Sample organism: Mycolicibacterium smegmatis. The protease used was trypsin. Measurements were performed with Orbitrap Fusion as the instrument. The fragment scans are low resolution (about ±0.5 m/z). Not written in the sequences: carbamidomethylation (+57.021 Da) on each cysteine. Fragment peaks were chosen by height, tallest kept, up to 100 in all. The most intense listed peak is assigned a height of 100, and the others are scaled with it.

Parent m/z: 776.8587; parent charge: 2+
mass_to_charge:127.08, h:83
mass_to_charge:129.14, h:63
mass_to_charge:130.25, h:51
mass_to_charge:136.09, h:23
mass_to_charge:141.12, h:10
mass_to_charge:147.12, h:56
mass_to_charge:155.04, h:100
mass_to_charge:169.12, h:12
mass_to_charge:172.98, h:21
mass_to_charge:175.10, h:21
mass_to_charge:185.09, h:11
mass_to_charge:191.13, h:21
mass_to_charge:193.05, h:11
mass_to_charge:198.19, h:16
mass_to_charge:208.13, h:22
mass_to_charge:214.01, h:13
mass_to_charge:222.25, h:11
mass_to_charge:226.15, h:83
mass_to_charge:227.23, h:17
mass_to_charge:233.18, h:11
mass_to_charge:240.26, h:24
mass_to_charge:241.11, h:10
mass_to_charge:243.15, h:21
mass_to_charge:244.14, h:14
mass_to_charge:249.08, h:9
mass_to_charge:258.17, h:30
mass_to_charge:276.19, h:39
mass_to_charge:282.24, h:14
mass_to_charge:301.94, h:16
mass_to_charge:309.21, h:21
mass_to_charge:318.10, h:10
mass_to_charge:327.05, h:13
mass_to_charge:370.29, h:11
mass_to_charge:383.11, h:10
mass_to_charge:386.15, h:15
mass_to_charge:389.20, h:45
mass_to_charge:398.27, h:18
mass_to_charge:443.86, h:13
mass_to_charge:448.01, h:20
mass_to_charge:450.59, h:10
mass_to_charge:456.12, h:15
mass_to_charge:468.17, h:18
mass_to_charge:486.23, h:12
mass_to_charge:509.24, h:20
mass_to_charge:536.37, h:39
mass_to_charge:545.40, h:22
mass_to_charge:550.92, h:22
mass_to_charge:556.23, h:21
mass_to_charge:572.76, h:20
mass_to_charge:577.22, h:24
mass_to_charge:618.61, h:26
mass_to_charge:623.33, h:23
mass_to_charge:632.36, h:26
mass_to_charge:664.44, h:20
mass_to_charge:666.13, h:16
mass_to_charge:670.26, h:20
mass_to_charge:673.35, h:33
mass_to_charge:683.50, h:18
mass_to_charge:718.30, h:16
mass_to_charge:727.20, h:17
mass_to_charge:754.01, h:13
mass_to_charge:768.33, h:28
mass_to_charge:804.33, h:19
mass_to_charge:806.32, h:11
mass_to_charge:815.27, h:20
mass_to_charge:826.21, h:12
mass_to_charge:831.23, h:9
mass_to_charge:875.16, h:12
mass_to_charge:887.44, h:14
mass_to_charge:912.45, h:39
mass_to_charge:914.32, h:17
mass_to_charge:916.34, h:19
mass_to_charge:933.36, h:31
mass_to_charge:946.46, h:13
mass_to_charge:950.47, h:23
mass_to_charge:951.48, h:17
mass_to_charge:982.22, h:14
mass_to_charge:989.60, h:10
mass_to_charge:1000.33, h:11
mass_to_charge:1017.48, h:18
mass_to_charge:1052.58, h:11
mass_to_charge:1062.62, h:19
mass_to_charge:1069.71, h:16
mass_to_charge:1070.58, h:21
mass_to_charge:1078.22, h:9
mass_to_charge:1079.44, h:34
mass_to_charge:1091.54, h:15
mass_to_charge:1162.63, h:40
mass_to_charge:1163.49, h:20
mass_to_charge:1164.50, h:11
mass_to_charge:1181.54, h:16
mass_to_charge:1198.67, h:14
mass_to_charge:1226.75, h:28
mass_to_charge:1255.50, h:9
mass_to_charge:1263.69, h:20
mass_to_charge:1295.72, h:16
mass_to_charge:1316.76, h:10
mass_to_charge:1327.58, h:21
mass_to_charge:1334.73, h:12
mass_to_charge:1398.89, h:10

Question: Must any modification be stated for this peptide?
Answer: Yes, the peptide is modified: oxidation on M5.

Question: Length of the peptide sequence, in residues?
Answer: A total of 13 residues.

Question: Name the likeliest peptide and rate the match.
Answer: {"GPATM(ox)ENYHFLEK": "99%"}

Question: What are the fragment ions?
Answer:
a(2)	127.08
y(1)-H2O	129.14
Imm-Y	136.09
y(1)	147.12
b(2)	155.04
a(3)	198.19
b(3)-H2O	208.13
b(3)	226.15
y(2)-H2O	258.17
y(2)	276.19
b(4)-H2O	309.21
b(4)	327.05
y(3)	389.20
b(5)-H2O	456.12
y(4)	536.37
y(10)(2+)	664.44
y(5)	673.35
y(7)	950.47
y(7) 13C	951.48
b(9)	1017.48
y(8)	1079.44
y(10)	1327.58

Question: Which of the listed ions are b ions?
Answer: b2, b3, b4 and b9.

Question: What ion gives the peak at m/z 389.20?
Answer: m/z 389.20 is assigned as y(3), that is, the last 3 residues (LEK), charge 1+.

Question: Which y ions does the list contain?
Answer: y1, y2, y3, y4, y5, y7, y8 and y10.

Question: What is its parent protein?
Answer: catalase (MSMEI_6071, I7GAC8), residues 39 to 51.